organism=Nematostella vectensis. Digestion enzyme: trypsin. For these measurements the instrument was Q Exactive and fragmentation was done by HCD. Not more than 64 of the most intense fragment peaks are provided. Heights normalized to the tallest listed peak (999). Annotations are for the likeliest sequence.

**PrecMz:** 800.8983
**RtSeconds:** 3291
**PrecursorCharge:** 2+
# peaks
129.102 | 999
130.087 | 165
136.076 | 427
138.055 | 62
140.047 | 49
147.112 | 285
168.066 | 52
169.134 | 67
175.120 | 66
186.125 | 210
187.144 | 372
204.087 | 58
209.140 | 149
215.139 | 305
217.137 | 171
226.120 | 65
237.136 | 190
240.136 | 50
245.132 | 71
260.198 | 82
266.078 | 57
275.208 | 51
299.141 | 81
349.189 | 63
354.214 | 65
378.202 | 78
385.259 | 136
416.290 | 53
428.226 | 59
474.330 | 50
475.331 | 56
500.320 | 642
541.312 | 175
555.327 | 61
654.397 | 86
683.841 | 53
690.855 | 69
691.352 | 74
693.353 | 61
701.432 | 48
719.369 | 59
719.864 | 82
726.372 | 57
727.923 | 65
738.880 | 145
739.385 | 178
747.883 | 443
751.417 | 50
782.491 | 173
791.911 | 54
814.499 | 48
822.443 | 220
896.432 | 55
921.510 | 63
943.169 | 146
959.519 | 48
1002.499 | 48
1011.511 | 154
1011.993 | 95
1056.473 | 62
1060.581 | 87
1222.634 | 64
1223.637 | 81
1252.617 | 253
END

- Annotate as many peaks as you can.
  129.102 is y1-H2O+, 136.076 is imm(Y), 147.112 is y1+, 1252.617 is y11+, 822.443 is y7+, 130.087 is y1-NH3+, 260.198 is y2+, 719.864 is y13++ 13C, 691.352 is y12++ 13C, 690.855 is y12++, 349.189 is b3+, 921.510 is y8+, 1056.473 is b9+, 719.369 is y13++, 416.290 is y4+

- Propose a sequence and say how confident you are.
  YGKSDEVYNEGVLK - 99%

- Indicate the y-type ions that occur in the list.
  y1, y2, y4, y7, y8, y11, y12 and y13.

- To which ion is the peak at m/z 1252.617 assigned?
  The identity of the m/z 1252.617 peak is y11+: the last 11 residues (SDEVYNEGVLK), charge 1+.

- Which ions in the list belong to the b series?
  b3 and b9.

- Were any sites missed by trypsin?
  Missed cleavages: 1; C-terminal to K3.